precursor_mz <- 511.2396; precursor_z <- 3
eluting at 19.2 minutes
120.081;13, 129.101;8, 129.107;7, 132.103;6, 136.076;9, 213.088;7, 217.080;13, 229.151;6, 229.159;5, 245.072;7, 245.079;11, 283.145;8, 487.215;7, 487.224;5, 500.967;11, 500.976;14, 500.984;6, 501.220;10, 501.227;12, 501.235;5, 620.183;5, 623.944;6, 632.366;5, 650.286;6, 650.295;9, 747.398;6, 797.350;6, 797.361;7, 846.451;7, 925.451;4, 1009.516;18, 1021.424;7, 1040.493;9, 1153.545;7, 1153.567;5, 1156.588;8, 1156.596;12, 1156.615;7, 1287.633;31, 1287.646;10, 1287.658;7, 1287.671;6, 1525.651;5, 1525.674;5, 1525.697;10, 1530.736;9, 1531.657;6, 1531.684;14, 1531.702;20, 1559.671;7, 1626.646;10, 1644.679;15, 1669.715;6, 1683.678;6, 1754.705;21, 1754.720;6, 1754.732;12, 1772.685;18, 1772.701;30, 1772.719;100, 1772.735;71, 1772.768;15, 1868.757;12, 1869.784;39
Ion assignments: y5 (632.366), y6 +D (747.398), y7 +V (846.451), y8 +Y (1009.516), y9 +F (1156.588), y10 +M (1287.633), b2 +DE (245.079), a2 (217.080), precursor (1531.702), Imm-F (120.081), Imm-Y (136.076)
Assignment: DEMFYVDLDKKE (prob. 99%)
Modifications: none; Theoretical neutral mass: 1530.6912 Da; Matched intensity: 18%; Cleavages seen: 6 of 11; Source protein: HLA class II histocompatibility antigen, DP alpha 1 chain (HLA-DPA1, P20036); Protein positions: 60-71

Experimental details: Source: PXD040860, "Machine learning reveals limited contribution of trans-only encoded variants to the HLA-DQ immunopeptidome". organism=Homo sapiens. Sample conditions: run type: fraction series; strain: IHW09061; material: HLA-homozygous B lymphoblastoid cells; medium: RPMI with 15% fetal bovine serum and sodium pyruvate; extract: HLA-DQ-bound peptides (SPVL3 antibody affinity eluate); fraction: RP-HPLC fraction 21. Undigested sample; no protease applied. The spectra were recorded on TripleTOF 5600.